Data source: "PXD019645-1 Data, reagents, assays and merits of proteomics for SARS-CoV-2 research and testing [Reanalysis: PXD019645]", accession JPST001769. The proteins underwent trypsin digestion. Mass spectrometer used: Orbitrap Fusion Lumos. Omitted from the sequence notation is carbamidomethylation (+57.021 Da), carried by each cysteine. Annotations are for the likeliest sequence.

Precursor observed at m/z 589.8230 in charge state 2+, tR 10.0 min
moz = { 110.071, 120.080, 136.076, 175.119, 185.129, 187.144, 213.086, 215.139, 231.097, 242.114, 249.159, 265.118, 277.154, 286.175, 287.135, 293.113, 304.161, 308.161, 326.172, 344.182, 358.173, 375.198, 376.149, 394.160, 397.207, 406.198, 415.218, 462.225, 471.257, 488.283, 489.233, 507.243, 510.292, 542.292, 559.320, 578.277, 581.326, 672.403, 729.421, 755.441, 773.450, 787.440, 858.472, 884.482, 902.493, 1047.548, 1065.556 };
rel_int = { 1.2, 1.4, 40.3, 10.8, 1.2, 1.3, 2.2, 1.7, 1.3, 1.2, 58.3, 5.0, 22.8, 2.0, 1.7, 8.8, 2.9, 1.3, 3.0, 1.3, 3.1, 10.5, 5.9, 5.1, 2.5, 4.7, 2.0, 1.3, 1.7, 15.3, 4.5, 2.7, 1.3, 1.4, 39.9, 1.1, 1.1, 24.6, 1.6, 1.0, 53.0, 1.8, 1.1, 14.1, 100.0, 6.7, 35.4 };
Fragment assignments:
ion	m/z
y1	175.119
y2	304.161
y3	375.198
y4	488.283
y5	559.320
y6	672.403
y7	773.450
y8	902.493
y9	1065.556
b2	277.154
b3	406.198
b4	507.243
y2-NH3	287.135
y3-NH3	358.173
y4-NH3	471.257
y5-NH3	542.292
y7-H2O	755.441
y8-H2O	884.482
y9-H2O	1047.548
b4-H2O	489.233
a2	249.159
int(LA)	185.129
int(TL-CO)	187.144
int(ET-H2O)	213.086
int(TL)	215.139
int(ET)	231.097
int(YE-CO)	265.118
int(TLA)	286.175
int(YE)	293.113
int(ETL-H2O)	326.172
int(ETL)	344.182
int(YET-H2O)	376.149
int(YET)	394.160
int(ETLA)	415.218
immonium Y	136.076
Possible peptides:
* IYETLALAER	99%
Precursor error: -2.4 ppm | Matched intensity: 97% | Order taken from the database: none